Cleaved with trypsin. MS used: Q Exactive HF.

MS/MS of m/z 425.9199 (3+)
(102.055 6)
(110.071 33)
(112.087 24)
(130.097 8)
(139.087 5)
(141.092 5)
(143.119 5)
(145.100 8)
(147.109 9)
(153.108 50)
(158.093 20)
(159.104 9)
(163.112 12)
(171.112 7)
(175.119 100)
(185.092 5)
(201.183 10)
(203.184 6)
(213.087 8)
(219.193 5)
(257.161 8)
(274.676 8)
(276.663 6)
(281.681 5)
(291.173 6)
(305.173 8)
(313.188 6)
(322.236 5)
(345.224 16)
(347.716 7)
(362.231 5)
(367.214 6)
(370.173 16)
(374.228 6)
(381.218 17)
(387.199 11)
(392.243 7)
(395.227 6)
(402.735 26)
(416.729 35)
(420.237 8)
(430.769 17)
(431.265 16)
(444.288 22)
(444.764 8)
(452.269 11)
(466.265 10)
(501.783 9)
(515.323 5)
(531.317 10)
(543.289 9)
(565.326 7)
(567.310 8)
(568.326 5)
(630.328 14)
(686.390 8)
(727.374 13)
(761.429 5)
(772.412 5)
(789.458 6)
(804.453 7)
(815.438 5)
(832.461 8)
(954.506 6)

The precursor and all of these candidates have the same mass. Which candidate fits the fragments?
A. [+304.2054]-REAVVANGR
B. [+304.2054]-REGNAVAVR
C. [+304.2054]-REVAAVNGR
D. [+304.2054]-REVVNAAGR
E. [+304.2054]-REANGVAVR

B, that is, [+304.2054]-REGNAVAVR.

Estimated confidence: confident, 99%
Annotated peaks: y1 (175.119), b5++ (416.729), imm. R-NH3 (112.087), y4 (444.288), y1-NH3 (158.093), b4++ (381.218), y3 (345.224), b6++ (466.265), b7++ (501.783), b5 (832.461), p-NH3+++ (420.237), y7 (686.390), y2-NH3 (257.161), imm. E (102.055), y5 (515.323), y8 (815.438), b4 (761.429)